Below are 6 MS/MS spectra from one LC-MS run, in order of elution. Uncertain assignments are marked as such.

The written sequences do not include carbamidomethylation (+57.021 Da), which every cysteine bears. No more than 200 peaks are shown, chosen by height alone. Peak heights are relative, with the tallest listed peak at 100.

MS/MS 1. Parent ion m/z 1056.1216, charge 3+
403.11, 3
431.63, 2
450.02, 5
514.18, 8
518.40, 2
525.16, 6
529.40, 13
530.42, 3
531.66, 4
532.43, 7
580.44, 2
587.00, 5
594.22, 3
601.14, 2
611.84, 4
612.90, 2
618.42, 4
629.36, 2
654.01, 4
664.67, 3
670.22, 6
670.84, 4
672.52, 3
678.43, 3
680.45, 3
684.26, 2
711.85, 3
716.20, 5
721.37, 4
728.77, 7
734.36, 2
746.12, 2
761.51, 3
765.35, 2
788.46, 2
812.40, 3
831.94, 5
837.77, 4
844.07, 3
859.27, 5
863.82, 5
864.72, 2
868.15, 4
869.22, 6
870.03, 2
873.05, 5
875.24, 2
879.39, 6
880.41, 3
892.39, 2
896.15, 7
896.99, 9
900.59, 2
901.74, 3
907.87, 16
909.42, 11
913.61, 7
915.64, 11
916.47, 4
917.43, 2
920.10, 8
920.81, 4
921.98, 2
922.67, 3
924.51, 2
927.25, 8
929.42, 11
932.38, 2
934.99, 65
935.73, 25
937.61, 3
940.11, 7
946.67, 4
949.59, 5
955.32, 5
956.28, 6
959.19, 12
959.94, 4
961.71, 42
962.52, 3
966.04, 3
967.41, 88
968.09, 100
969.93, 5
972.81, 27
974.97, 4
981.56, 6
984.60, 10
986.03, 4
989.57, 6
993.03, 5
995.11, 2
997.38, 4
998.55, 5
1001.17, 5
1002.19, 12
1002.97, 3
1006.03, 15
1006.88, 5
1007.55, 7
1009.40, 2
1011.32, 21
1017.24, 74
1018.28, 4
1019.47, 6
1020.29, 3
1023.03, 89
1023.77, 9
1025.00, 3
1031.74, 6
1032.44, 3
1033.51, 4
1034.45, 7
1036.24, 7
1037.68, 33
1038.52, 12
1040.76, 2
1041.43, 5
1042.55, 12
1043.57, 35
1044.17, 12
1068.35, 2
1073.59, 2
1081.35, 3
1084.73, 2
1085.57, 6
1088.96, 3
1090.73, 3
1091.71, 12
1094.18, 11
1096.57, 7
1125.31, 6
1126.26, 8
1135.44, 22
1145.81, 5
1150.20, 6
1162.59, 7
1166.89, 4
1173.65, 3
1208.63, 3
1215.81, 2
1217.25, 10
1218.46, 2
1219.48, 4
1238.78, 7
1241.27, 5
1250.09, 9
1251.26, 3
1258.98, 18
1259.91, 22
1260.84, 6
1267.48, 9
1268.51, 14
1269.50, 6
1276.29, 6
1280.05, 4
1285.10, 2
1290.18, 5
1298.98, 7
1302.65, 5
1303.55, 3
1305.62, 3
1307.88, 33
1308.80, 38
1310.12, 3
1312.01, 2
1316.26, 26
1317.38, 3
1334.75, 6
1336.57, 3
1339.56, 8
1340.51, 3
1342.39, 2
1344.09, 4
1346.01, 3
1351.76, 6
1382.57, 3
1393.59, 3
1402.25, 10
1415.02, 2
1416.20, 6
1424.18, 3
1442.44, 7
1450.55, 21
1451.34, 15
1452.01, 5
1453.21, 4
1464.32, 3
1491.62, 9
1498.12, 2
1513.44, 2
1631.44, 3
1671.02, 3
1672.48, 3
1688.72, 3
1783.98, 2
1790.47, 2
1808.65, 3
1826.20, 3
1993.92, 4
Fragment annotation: 529.40 y5+, 859.27 y7+, 1339.56 y12+, 1042.55 y18++, 1259.91 y22++, 1307.88 y23++, 1402.25 y25++, 1450.55 y26++, 967.41 y26+++, 734.36 b7+, 984.60 b9+, 1993.92 b18+, 1073.59 y10-H3PO4+, 934.99 y26-H3PO4+++ or y25+++, 961.71 b17++ or y26-H2O+++, 1023.03 precursor-H3PO4+++, 530.42 y5+ isotope, 1340.51 y12+ isotope
Rank 1: YTPTSPSYSPSSPEYT[Phospho]PASPKYS[Phospho]PTSPK selected as M+2, long shot or YTPTSPSYSPSS[Phospho]PEYTPASPKYS[Phospho]PTSPK selected as M+2, long shot or YTPTSPSYSPSSPEYT[Phospho]PAS[Phospho]PKYSPTSPK selected as M+2, long shot or YTPTSPSYSPSS[Phospho]PEYT[Phospho]PASPKYSPTSPK selected as M+2, long shot
The site of the modification is ambiguous.

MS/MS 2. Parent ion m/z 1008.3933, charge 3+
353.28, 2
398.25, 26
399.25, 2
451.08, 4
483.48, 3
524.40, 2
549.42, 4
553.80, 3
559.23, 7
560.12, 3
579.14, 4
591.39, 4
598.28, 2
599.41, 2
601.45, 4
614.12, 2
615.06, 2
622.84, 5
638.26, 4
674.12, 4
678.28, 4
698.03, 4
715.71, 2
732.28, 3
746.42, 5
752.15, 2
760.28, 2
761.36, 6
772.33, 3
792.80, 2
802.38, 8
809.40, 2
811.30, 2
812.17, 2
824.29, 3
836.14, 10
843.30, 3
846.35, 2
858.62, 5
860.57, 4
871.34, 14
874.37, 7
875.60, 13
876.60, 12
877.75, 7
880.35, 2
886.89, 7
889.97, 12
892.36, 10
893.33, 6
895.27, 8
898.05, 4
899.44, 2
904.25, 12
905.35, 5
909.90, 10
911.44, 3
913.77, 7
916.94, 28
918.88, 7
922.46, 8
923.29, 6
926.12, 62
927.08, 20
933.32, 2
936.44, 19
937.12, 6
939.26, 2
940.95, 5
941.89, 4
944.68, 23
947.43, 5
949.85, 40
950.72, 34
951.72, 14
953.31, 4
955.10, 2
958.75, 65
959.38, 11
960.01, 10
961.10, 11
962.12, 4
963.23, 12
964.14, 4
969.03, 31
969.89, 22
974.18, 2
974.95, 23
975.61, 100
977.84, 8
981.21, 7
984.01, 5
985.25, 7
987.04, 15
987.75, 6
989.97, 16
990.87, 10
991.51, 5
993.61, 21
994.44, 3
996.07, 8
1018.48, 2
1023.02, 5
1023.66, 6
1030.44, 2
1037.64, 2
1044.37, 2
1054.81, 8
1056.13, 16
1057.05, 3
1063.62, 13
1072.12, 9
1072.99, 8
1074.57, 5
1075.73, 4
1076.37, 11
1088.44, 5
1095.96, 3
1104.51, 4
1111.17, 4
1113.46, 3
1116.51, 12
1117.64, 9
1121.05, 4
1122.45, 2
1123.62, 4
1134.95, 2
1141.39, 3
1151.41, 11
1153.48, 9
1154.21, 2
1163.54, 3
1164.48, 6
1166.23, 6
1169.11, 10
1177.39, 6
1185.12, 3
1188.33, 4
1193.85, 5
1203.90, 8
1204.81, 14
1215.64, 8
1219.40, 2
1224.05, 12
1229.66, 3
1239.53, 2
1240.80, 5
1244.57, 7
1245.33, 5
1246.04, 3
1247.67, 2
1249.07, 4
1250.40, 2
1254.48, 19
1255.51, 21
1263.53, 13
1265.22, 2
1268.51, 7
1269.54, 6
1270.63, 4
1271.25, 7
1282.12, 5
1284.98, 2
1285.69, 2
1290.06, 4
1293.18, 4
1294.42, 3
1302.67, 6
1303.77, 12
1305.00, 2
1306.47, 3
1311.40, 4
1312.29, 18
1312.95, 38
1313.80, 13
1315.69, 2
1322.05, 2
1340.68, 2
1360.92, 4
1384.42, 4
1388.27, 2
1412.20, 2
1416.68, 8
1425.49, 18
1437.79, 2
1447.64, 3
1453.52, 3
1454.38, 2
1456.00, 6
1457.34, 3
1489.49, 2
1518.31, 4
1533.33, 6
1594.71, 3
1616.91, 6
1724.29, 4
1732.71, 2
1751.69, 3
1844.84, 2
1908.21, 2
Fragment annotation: 398.25 y4+, 598.28 y6+, 871.34 y8+, 1116.51 y11+, 1302.67 y13+, 926.12 y18++, 1072.12 y20++, 1076.37 b19++, 1169.11 b20++, 1312.95 b23++, 916.94 y18-H2O++, 811.30 b14-H3PO4++, 904.25 b16-H3PO4++, 1163.54 b21-H3PO4++, 1263.53 b23-H3PO4++, 958.75 y9+ or y19-H3PO4++, 1153.48 y21++ or b9-H2O+, 399.25 y4+ isotope, 1117.64 y11+ isotope
Rank 1: ASS[Phospho]CETYEYPARGS[Phospho]GESASWSAEPPGK selected as M+2, toss-up or AS[Phospho]SCETYEYPARGS[Phospho]GESASWSAEPPGK selected as M+2, toss-up
The site of the modification is ambiguous.

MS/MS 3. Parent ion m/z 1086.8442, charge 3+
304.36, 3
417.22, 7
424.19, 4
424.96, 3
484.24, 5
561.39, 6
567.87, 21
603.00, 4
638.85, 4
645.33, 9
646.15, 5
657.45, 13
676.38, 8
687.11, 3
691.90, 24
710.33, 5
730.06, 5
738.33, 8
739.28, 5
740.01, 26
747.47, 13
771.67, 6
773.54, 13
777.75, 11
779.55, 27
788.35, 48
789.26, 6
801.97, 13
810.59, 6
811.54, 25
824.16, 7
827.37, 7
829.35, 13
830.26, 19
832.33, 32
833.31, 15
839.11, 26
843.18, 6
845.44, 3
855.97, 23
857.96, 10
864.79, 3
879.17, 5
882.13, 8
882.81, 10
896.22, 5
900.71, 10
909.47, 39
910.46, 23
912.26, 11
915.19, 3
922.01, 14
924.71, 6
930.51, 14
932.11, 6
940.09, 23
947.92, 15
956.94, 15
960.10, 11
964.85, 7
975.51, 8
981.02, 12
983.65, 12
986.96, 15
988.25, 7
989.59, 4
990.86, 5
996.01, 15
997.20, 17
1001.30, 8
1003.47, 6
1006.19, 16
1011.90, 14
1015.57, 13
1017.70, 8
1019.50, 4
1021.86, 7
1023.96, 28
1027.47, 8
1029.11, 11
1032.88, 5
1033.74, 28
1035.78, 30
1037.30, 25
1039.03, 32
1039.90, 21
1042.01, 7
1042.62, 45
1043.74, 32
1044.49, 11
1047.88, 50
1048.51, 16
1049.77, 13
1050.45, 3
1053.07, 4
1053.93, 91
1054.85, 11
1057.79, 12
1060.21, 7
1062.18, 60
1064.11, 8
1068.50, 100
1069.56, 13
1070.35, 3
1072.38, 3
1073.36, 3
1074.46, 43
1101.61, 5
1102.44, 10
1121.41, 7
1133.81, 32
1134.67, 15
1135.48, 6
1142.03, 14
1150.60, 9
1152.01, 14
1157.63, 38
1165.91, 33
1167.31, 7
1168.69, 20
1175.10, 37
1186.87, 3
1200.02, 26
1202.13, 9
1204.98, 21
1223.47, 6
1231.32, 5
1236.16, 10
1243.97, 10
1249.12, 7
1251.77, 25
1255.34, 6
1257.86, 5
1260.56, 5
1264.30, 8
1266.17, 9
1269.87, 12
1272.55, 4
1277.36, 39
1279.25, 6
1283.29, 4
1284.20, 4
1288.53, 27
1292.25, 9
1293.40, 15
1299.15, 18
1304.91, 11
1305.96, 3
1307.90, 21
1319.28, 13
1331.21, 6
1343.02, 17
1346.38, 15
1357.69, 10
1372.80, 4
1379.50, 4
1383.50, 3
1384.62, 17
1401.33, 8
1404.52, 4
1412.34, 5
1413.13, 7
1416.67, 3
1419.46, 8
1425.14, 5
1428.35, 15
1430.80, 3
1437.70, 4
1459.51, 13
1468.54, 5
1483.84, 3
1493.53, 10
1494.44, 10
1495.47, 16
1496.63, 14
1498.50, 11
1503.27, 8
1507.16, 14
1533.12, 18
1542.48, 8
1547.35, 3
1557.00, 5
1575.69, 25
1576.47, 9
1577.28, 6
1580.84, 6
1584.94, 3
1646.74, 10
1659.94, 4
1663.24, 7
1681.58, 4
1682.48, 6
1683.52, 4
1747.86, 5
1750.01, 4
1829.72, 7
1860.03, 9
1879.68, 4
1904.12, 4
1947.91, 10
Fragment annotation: 417.22 y3+, 645.33 y5+, 909.47 y7+, 1037.30 y8+, 567.87 y9++, 1379.50 y12+, 1575.69 y14+, 788.35 y14++, 839.11 y15++, 882.81 y16++, 1142.03 y20++, 1384.62 y24++, 1507.16 y26++, 1102.44 b9+, 1493.53 b12+, 747.47 b12++, 1580.84 b13+, 1011.90 b18++, 1062.18 b19++, 811.54 y7-H3PO4+, 1019.50 y8-H2O+, 1029.11 y19-H3PO4++, 832.33 b14-H2O++, 1257.86 b23-H3PO4++, 1428.35 b26-H3PO4++, 1053.93 precursor-H3PO4+++, 910.46 y7+ isotope, 1494.44 b12+ isotope
Rank 1: IMNMIEEIKT[Phospho]PISTPVSGTPQPS[Phospho]PMIER selected as M+2, likely or IMN[Deamidated]MIEEIKT[Phospho]PISTPVSGTPQPS[Phospho]PMIER selected as M+1, long shot
A deamidated peptide is hard to tell from a heavier isotope of the unmodified one.

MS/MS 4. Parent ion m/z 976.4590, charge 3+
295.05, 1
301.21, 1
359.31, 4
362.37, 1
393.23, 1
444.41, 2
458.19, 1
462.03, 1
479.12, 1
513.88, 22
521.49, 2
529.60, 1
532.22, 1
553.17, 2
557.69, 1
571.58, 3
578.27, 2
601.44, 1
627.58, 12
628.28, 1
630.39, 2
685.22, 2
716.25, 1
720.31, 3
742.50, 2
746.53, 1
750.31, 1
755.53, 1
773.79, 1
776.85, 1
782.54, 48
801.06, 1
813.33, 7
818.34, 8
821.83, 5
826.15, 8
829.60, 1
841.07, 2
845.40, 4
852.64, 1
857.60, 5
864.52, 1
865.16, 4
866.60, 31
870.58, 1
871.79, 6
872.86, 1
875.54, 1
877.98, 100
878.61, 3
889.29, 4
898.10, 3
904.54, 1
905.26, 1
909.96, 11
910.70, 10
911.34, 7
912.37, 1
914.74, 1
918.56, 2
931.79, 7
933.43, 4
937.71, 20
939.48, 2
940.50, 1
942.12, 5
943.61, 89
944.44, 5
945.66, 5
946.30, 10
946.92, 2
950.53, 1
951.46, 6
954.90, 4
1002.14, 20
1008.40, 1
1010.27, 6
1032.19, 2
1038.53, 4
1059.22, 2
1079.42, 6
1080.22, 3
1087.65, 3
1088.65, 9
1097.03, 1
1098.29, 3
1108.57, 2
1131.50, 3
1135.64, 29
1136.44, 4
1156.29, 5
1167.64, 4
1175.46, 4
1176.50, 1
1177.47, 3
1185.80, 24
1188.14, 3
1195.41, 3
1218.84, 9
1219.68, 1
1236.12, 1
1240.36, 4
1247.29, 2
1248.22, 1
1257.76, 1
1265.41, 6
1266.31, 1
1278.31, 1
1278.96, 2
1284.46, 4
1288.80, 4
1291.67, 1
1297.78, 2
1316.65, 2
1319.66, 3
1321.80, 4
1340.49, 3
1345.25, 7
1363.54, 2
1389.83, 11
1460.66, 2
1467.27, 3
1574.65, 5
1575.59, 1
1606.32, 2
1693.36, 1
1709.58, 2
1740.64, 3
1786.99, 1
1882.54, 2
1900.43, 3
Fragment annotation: 359.31 y3+, 513.88 y9++, 782.54 y14++, 866.60 y16++, 909.96 y17++, 945.66 y18++, 1002.14 y19++, 1135.64 y22++, 877.98 y25+++, 1108.57 b10+, 1195.41 b11+, 1363.54 b13+, 1460.66 b14+, 826.15 b8-H3PO4+, 1177.47 b11-H2O+, 1574.65 b16-H3PO4+, 943.61 precursor-H3PO4+++, 1575.59 b16-H3PO4+ isotope
Rank 1: S[Phospho]QPPS[Phospho]PGLIASPAPPDLDPEAVRDALR selected as M+1, near certain
Molecular formula: C121H198N34O46P2

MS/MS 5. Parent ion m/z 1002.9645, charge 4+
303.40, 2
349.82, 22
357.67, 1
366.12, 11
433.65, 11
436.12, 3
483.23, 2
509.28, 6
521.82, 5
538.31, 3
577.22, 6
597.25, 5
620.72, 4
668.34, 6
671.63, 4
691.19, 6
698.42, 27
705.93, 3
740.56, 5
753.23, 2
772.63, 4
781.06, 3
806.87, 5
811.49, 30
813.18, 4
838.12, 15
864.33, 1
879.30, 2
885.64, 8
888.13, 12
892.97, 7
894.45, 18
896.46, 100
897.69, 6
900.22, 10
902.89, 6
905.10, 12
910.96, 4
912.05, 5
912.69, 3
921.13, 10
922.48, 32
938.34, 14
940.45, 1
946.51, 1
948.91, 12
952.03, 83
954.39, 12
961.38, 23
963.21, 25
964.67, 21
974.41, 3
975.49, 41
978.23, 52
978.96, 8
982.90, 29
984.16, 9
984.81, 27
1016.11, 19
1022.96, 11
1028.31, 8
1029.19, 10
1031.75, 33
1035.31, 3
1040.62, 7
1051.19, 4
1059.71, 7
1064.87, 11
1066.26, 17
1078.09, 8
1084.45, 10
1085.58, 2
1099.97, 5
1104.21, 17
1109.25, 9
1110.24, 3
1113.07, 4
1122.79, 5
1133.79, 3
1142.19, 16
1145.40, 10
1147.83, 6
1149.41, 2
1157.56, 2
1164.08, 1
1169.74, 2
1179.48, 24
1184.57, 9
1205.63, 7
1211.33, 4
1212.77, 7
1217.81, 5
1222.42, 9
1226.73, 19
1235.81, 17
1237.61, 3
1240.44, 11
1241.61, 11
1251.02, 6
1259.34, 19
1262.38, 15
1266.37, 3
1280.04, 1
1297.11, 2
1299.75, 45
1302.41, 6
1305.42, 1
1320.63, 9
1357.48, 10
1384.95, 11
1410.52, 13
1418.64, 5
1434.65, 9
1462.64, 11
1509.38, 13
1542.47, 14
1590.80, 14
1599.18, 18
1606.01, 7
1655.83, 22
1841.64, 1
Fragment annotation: 698.42 y7+, 349.82 y7++, 811.49 y8+, 940.45 y9+, 896.46 y17++, 961.38 y18++, 1299.75 y23++, 1462.64 y27++, 975.49 y27+++, 912.69 b8+, 1084.45 b10+, 1109.25 b20++, 1599.18 b29++, 1655.83 b30++, 922.48 y9-H2O+, 952.03 y18-H2O++, 894.45 b8-H2O+, 1099.97 b20-H2O++, 1259.34 b24-H3PO4++, 1384.95 y25++ or b26-H3PO4++, 978.23 precursor-H3PO4++++, 1085.58 b10+ isotope
Rank 1: LQDISELLATGVGLS[Phospho]DS[Phospho]EVEPDGEHNTTELPQAVAGR selected as M+1, likely or LQDIS[Phospho]ELLATGVGLSDS[Phospho]EVEPDGEHNTTELPQAVAGR selected as M+1, long shot
The site of the modification is ambiguous.

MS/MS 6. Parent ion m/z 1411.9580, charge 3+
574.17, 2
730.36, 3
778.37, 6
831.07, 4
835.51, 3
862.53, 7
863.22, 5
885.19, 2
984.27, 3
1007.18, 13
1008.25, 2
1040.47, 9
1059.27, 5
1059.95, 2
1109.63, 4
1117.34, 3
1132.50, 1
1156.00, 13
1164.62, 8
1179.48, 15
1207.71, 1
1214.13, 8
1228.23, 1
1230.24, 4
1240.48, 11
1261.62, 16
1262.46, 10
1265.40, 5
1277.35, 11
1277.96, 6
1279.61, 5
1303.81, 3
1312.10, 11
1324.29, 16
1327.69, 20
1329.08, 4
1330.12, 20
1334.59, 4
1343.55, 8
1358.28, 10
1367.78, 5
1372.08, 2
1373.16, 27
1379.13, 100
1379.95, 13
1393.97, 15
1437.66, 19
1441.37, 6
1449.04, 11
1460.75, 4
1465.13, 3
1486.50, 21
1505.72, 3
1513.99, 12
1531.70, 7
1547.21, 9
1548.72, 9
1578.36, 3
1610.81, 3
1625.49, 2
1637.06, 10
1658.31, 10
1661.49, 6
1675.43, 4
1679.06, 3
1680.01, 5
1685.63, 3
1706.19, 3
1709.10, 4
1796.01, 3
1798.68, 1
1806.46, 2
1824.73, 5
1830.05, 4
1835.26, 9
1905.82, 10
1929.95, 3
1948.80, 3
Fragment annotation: 1040.47 y10+, 1905.82 y17+, 1486.50 y27++, 863.22 b8+, 1132.50 b10+, 1261.62 b11+, 1505.72 b13+, 1680.01 b15+, 1164.62 b21++, 1214.13 b22++, 1279.61 b23++, 1513.99 b27++, 1330.12 b36+++, 1109.63 y11-H3PO4+, 1312.10 y24-H2O++, 1437.66 y27-H3PO4++, 1637.06 y30-H3PO4++, 1548.72 b28-H3PO4++, 1379.13 precursor-H3PO4+++, 1262.46 b11+ isotope
Rank 1: ADDTFEALRIEPFSSPPELPDVMKPQDS[Phospho]GGS[Phospho]ANEQAVQ selected as M+1, very likely
Molecular formula: C175H272N46O70P2S

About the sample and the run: The sample comes from Mus musculus. Tissue protein extracts separated by SDS-PAGE (65 µg), gel slices digested in-gel with trypsin; phosphopeptides enriched by SCX fractionation and IMAC; LC-MS/MS on LTQ-Velos-Orbitrap. Sample conditions: run type: fraction series; material: testis; extract: phosphopeptides, SCX-IMAC enrichment; fraction: 4. Digestion was done with trypsin. Fragmentation: CID. Fragment m/z values are accurate only to about 0.5.